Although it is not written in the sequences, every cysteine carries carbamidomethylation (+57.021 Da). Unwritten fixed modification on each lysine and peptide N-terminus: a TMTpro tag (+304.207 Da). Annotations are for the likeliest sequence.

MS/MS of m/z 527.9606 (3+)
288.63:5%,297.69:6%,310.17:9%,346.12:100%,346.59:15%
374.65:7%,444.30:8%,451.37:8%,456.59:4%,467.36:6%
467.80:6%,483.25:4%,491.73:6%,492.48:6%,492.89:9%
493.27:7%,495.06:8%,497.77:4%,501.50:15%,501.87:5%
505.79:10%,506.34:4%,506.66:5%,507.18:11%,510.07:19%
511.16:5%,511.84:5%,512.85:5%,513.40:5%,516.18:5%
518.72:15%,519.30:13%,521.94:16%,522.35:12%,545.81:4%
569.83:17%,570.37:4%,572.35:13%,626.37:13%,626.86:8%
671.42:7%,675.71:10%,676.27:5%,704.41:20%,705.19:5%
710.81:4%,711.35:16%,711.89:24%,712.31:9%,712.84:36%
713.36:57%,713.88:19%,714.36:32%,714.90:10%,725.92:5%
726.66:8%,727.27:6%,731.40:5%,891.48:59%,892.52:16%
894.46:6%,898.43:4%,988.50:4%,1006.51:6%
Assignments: y4 = 444.30, y5 = 572.35, y6 = 671.42, y8 = 891.48, y9 = 1006.51, b3++ = 346.12, b6++ = 505.79, b7++ = 569.83, b8++ = 626.37, b9++ = 675.71, b10++ = 704.41, b4-NH3 = 731.40, parent-H2O+++ = 521.94, y8 isotope = 892.52
Assignment: RDDGYVQIVGR
Estimated probability: 99%
Alternatives: n/a
Molecular formula: C62[13C]7H113N19[15N]2O21 | Calculated mass: 1580.8595 Da | Precursor error: +0.3 ppm | Matched intensity: 38% | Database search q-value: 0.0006 | Protein match: Acetoacetyl-CoA synthetase / Long-chain-fatty-acid--CoA ligase (KY5_6528, A0A291QJ60) | Location: 433-443 | Species: Streptomyces formicae | Precursor neutral mass: 1580.860 Da | Specificity: one end was not made by the enzyme

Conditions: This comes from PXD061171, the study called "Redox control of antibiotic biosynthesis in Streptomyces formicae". Sample organism: Streptomyces formicae. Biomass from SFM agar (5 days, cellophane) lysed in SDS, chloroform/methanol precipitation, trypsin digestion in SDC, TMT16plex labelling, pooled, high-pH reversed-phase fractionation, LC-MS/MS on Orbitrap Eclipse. Conditions of this sample: material: whole-cell biomass; medium: SFM agar; time: 5 days growth. Digestion was done with trypsin. Precursors were fragmented using CID; instrument: Orbitrap Eclipse. Low-resolution MS/MS; allow 0.5 m/z on fragment masses.